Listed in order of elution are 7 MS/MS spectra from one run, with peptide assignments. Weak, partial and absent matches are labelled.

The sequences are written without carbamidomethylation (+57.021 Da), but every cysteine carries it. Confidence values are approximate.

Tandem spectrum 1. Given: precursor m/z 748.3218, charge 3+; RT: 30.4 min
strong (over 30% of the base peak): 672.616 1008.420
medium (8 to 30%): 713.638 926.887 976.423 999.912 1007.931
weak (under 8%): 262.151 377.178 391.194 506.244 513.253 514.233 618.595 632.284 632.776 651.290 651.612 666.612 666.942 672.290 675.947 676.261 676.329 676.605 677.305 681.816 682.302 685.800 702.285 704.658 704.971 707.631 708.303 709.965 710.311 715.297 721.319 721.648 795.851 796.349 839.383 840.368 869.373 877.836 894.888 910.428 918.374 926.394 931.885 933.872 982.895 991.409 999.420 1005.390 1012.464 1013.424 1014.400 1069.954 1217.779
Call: NIYNM[Oxidation]NNVHDTAYYHN[Deamidated]SR
Probability correct: 65%
Alternatives: NIYN[Deamidated]M[Oxidation]NNVHDTAYYHNSR 25%; NIYNM[Oxidation]NN[Deamidated]VHDTAYYHNSR 5%
These differ only in where the modification sits.
Interpreted peaks under the best match: {"262.151": "y2+", "377.178": "y3+", "391.194": "b3+", "514.233": "y4+", "632.776": "y10++", "672.616": "y16+++", "677.305": "y5+", "682.302": "y11++", "710.311": "y17+++", "796.349": "y13++", "840.368": "y6+", "894.888": "y15-CH4SO++", "918.374": "y15-NH3++", "926.887": "y15++", "976.423": "y16-CH4SO++", "982.895": "b16-NH3++", "991.409": "b16++", "999.420": "y16-H2O++", "999.912": "y16-NH3++", "1008.420": "y16++", "1012.464": "y8+"}

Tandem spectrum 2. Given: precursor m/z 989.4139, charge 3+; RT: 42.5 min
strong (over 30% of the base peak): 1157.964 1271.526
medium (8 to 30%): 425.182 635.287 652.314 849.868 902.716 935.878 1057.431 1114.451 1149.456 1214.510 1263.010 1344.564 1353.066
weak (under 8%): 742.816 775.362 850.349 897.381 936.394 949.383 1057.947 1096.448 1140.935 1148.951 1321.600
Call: NFYNISNENGDNTFNNNNNNM[Oxidation]DN[Deamidated]KK
Probability correct: 10%
Alternatives: NFYNISNENGDN[Deamidated]TFNNNNNNM[Oxidation]DNKK 10%; NFYNISNENGDNTFNNNNNN[Deamidated]M[Oxidation]DNKK 10%; NFYNISNENGDNTFNNNNN[Deamidated]NM[Oxidation]DNKK 10%
These differ only in where the modification sits.
Interpreted peaks under the best match: {"425.182": "b3+", "635.287": "b5-NH3+", "652.314": "b5+", "849.868": "y14++", "935.878": "y16++", "1057.431": "y18++", "1114.451": "y19++", "1148.951": "y20-H2O++", "1149.456": "y20-NH3++", "1157.964": "y20++", "1214.510": "y21++", "1263.010": "y22-NH3++", "1271.526": "y22++", "1344.564": "y23-NH3++", "1353.066": "y23++"}

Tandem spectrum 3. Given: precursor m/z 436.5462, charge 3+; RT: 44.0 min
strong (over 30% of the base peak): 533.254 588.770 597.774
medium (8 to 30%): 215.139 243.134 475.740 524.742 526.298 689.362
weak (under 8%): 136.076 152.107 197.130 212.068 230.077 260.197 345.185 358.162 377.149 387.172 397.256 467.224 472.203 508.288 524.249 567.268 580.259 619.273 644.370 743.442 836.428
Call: LEDNFYEHLK
Probability correct: 99%
Alternatives: none in contention
Interpreted peaks: {"136.076": "immonium Y", "215.139": "a2+", "230.077": "int. DN", "243.134": "b2+", "260.197": "y2+", "345.185": "y5++", "358.162": "b3+", "397.256": "y3+", "467.224": "y7-NH3++", "472.203": "b4+", "475.740": "y7++", "508.288": "y4-H2O+", "524.249": "y8-H2O++", "524.742": "y8-NH3++", "526.298": "y4+", "533.254": "y8++", "588.770": "y9-H2O++", "597.774": "y9++", "619.273": "b5+", "689.362": "y5+", "836.428": "y6+"}

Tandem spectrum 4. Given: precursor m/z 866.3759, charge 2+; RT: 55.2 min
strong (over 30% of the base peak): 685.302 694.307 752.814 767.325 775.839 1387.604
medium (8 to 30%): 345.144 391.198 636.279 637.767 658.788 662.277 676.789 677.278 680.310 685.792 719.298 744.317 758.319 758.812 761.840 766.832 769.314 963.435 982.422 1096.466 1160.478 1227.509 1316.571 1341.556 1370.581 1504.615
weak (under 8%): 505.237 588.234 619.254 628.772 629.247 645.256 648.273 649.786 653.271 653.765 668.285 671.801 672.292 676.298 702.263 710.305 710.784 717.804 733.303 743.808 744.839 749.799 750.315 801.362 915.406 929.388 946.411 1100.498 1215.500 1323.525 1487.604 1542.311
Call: NIYNMNNVHDTAYY
Probability correct: 99%
Alternatives: none in contention
Interpreted peaks: {"345.144": "y2+", "391.198": "b3+", "505.237": "b4+", "619.254": "b5-NH3+", "636.279": "b5+", "649.786": "b11-H2O++", "658.788": "b11++", "662.277": "y11-H2O++", "685.302": "b12-H2O++", "685.792": "b12-NH3++", "694.307": "b12++", "733.303": "b6-NH3+", "743.808": "y12-H2O++", "750.315": "b6+", "752.814": "y12++", "766.832": "b13-H2O++", "767.325": "b13-NH3++", "769.314": "y6+", "775.839": "b13++", "946.411": "b8-NH3+", "963.435": "b8+", "982.422": "y8+", "1096.466": "y9+", "1100.498": "b9+", "1227.509": "y10+", "1316.571": "b11+", "1341.556": "y11+", "1370.581": "b12-NH3+", "1387.604": "b12+", "1487.604": "y12-NH3+", "1504.615": "y12+"}

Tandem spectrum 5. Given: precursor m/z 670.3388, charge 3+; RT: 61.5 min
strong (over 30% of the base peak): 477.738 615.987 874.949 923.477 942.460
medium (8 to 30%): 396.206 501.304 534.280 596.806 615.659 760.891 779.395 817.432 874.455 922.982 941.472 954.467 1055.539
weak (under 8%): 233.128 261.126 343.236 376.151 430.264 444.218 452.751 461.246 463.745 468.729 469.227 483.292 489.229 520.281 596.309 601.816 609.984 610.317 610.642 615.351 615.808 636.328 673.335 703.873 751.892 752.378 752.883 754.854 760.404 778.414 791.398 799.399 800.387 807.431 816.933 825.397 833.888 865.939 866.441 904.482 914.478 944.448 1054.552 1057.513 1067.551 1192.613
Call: YPDINTIHIYYN[Deamidated]ASPVK
Probability correct: 90%
Alternatives: none in contention
Interpreted peaks: {"233.128": "a2+", "261.126": "b2+", "343.236": "y3+", "376.151": "b3+", "430.264": "y4+", "468.729": "b8-H2O++", "469.227": "b8-NH3++", "477.738": "b8++", "483.292": "y5-H2O+", "489.229": "b4+", "501.304": "y5+", "534.280": "b9++", "596.806": "y10++", "615.808": "b10++", "615.987": "y16+++", "703.873": "y12++", "751.892": "y13-H2O++", "752.378": "y13-NH3++", "752.883": "y13-NH3++ isotope", "754.854": "b12++", "760.891": "y13++", "779.395": "y7+", "799.399": "b7-H2O+", "800.387": "b7-NH3+", "817.432": "y14++", "833.888": "b14++", "865.939": "y15-H2O++", "866.441": "y15-NH3++", "874.949": "y15++", "914.478": "y16-H2O++", "923.477": "y16++", "942.460": "y8+", "954.467": "b8+", "1055.539": "y9+", "1067.551": "b9+", "1192.613": "y10+"}

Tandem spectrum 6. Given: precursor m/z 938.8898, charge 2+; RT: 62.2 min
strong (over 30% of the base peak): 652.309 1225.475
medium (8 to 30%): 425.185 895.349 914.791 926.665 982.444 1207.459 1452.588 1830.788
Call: NFYNISNENGDNTFNN
Probability correct: 60%
Alternatives: none in contention
Interpreted peaks: {"425.185": "b3+", "652.309": "b5+", "895.349": "y8+", "982.444": "b8+", "1207.459": "y11-H2O+", "1225.475": "y11+", "1452.588": "y13+"}

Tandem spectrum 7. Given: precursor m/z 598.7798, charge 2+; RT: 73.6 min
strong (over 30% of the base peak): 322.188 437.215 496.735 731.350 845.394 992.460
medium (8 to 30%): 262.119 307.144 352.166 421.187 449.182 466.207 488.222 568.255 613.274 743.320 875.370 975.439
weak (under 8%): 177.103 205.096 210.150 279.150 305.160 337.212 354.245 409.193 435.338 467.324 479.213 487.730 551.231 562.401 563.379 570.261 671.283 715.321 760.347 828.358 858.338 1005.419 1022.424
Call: GFFNFFDFR
Probability correct: 99%
Alternatives: none in contention
Interpreted peaks: {"177.103": "a2+", "205.096": "b2+", "262.119": "int. FN", "305.160": "y2-NH3+", "322.188": "y2+", "352.166": "b3+", "437.215": "y3+", "449.182": "b4-NH3+", "466.207": "b4+", "487.730": "y7-H2O++", "488.222": "y7-NH3++", "496.735": "y7++", "570.261": "y8++", "613.274": "b5+", "731.350": "y5+", "743.320": "b6-NH3+", "760.347": "b6+", "828.358": "y6-NH3+", "845.394": "y6+", "858.338": "b7-NH3+", "875.370": "b7+", "975.439": "y7-NH3+", "992.460": "y7+", "1005.419": "b8-NH3+", "1022.424": "b8+"}

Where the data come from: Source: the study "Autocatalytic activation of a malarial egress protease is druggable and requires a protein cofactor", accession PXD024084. The sample analysed here came from Plasmodium falciparum 3D7. The study examines how the malaria parasite egress protease SERA6 is activated at egress. Internally HA-tagged SERA6 (SERA6-mTAP) was immunoprecipitated from schizonts sampled over the course of egress. Coomassie-stained gel bands were analysed by peptide mapping to define the processed SERA6 species and co-purifying proteins. Conditions of this sample: material: schizonts (in human erythrocytes); extract: anti-HA immunoprecipitate, SDS-PAGE gel band; fraction: gel band J. Cleavage enzyme: trypsin. The mass spectrometer used was Orbitrap Fusion Lumos, with CID as the fragmentation method.